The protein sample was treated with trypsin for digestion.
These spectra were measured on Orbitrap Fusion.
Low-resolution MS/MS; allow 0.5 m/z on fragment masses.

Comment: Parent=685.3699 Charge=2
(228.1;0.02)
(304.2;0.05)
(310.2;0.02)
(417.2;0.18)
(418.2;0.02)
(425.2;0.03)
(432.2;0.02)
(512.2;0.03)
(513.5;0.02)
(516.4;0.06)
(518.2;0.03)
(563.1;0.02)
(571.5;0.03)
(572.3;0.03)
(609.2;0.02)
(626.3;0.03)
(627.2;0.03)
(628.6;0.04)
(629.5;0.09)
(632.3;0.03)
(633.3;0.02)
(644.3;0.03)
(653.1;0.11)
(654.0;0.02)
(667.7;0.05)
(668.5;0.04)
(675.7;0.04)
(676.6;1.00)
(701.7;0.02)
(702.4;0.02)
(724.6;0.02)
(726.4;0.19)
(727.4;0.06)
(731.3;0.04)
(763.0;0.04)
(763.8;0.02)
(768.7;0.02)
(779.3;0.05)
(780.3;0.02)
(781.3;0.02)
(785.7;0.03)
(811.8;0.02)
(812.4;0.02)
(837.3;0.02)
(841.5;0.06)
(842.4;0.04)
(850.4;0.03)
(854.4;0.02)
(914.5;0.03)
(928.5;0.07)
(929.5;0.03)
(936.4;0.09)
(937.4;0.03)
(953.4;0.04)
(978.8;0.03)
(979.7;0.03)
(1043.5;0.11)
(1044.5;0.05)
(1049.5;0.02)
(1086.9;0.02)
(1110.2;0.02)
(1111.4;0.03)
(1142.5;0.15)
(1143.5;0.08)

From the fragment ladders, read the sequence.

For precursor m/z 685.3699 and charge 2+: neutral mass 1368.725 Da.

The y-ion series, read from the C-terminus, with a start of 19.018 (water plus a proton):
y2 304.2: +285.2 = a gap that could be E + R, or V + W
y3 417.2: +113.0 = L/I
y4 516.4: +99.2 = V
y5 629.5: +113.1 = L/I
y6 726.4: +96.9 = P
y7 841.5: +115.1 = D
y8 928.5: +87.0 = S
y9 1043.5: +115.0 = D
y10 1142.5: +99.0 = V
MH+ minus the last y ion: 227.2 = a gap that could be A + R, or K/Q + V, or L/I + N

b series, reading in from the N-terminus, initial value a proton (1.007):
b2 228.1: +227.1 = a gap that could be A + R, or K/Q + V, or L/I + N
b 644.3: +416.2 = an open gap
b 854.4: +210.1 = a gap that could be L/I + P
b 953.4: +99.0 = V
Spacing between the final b ion and MH+ minus water: 398.3 = an open gap

These singly charged ions give only part of the sequence: {227.1}VDSDPLVL{285.2}. Each L may be isoleucine.

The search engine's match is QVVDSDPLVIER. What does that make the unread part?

Gap 227.1 -> QV (227.127)
Gap 285.2 -> ER (285.144)
Total: 1368.725 Da calculated, 1368.725 Da from the precursor.

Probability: 99%
Fragment assignments:
  228.1 b2
  304.2 y2
  310.2 b3-NH3
  417.2 y3
  418.2 y3 iso1
  425.2 b4-NH3
  512.2 b5-NH3
  516.4 y4
  626.3 b6-H2O
  627.2 b6-NH3
  629.5 y5
  644.3 b6
  676.6 precursor-H2O^2
  726.4 y6
  727.4 y6 iso1
  837.3 b8-NH3
  841.5 y7
  842.4 y7 iso1
  854.4 b8
  928.5 y8
  929.5 y8 iso1
  936.4 b9-NH3
  937.4 b9-NH3 iso1
  953.4 b9
  1043.5 y9
  1044.5 y9 iso1
  1049.5 b10-NH3
  1142.5 y10
  1143.5 y10 iso1